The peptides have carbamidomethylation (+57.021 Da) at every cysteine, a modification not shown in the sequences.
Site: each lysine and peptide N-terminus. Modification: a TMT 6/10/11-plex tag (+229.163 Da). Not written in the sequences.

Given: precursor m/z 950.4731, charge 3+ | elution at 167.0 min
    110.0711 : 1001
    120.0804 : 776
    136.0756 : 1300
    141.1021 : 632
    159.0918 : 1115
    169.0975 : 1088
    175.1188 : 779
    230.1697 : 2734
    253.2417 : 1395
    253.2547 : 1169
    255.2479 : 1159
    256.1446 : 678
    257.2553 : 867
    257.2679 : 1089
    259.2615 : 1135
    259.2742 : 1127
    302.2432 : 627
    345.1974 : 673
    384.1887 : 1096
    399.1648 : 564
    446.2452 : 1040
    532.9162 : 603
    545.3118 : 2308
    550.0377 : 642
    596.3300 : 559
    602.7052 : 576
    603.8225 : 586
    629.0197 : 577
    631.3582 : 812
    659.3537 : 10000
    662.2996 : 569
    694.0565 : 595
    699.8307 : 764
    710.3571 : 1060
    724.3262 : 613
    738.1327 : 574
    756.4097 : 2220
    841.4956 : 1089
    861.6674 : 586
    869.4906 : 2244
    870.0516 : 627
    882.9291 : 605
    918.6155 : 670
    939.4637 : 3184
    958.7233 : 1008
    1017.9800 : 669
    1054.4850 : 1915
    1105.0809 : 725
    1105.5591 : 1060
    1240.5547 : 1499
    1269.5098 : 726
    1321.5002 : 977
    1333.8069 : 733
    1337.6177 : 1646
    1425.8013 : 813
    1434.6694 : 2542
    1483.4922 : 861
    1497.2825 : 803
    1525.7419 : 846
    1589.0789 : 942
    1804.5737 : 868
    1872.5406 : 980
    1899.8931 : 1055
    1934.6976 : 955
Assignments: [(136.0756, "immonium Y"), (141.1021, "internal PA-CO"), (159.0918, "immonium W"), (169.0975, "internal PA"), (175.1188, "y1"), (230.1697, "intact tag"), (345.1974, "b1"), (384.1887, "internal PASQ"), (399.1648, "internal PWD"), (446.2452, "b2"), (545.3118, "b3"), (631.3582, "a4"), (659.3537, "b4"), (756.4097, "b5"), (841.4956, "a6"), (869.4906, "b6"), (939.4637, "y7"), (1054.4850, "y8"), (1240.5547, "y9"), (1337.6177, "y10"), (1434.6694, "y11")]
Proposed peptide: DTVNPLPASQYPPWDYINNPYR - 99%
PTMs: only the fixed ones
Bond coverage: 12 of 21
Organism: Mytilus galloprovincialis
Order not shown by the fragments: P7-Y11, Y16-Y21

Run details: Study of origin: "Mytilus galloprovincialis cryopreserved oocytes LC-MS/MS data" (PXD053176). Species of origin: Mytilus galloprovincialis. Sample details: material: oocytes; multiplexed conditions: seawater control, DMSO 1.5 M, ethylene glycol 1.5 M, each cryoprotectant with flash freezing or monitored slow freezing; fraction: 5. Digest: trypsin. The instrument used was LTQ Orbitrap Elite.